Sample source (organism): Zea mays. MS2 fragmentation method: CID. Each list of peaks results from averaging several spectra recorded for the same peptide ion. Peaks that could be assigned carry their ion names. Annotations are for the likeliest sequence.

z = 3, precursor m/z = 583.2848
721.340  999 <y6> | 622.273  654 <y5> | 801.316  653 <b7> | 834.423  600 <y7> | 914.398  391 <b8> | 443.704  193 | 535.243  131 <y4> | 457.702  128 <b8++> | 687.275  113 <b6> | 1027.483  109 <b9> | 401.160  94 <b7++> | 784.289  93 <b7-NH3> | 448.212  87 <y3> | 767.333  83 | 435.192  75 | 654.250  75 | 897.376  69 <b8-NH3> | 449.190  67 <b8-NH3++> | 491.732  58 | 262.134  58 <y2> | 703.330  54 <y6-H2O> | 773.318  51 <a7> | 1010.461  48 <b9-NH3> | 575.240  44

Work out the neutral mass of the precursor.
Result 1746.833 Da; calc: (m/z − 1.00728) × 3.

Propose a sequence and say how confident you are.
{"FSNHSNNLLVSSWDK": "99%"}

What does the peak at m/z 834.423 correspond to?
For m/z 834.423, the assignment is y7: the last 7 residues (LVSSWDK), charge 1+.

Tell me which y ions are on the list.
y2, y3, y4, y5, y6 and y7.

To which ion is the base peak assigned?
The ion y6 gives the peak at m/z 721.340; it corresponds to the last 6 residues (VSSWDK), charge 1+.

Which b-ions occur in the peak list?
b6, b7, b8 and b9.